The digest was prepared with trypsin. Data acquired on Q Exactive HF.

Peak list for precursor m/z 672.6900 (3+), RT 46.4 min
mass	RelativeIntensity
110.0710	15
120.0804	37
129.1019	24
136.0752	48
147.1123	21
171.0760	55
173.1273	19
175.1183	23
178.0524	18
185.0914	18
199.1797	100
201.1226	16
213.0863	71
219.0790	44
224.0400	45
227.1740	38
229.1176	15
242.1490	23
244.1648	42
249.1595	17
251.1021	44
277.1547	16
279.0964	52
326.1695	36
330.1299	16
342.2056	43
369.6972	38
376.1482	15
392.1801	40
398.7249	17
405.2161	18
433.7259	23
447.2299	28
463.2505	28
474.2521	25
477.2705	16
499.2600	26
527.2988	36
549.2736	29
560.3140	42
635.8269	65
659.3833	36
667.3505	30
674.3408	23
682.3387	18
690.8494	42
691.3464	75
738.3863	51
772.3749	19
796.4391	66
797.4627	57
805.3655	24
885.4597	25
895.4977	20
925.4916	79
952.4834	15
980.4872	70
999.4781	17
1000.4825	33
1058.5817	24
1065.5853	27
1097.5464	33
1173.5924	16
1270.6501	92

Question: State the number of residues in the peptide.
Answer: Residue count: 17.

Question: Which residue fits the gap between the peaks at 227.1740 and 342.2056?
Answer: The peaks are 115.0316 apart, matching aspartate (D) with residue mass 115.0269.

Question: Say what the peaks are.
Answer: 175.1183 y1; 447.2299 y4; 560.3140 y5; 659.3833 y6; 796.4391 y7; 398.7249 y7++; 895.4977 y8; 1058.5817 y9; 1173.5924 y10; 1270.6501 y11; 635.8269 y11++; 227.1740 b2; 342.2056 b3; 690.8494 y12-H2O++; 691.3464 y12-NH3++; 199.1797 a2; 376.1482 int(PDY); 392.1801 int(LDY); 110.0710 imm H; 136.0752 imm Y

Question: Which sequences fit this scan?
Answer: ILDYIQPDYVHVLSQGR
Conf.: confident
Probable second peptide in the scan: RAEAAPAAAGGGLPGMLPWPK, charge 3, m/z 673.36; its peaks: 147.1123 y1; 244.1648 y2; 499.2600 b5; 527.2988 y4; 667.3505 b7; 738.3863 b8; 925.4916 y8; 980.4872 b12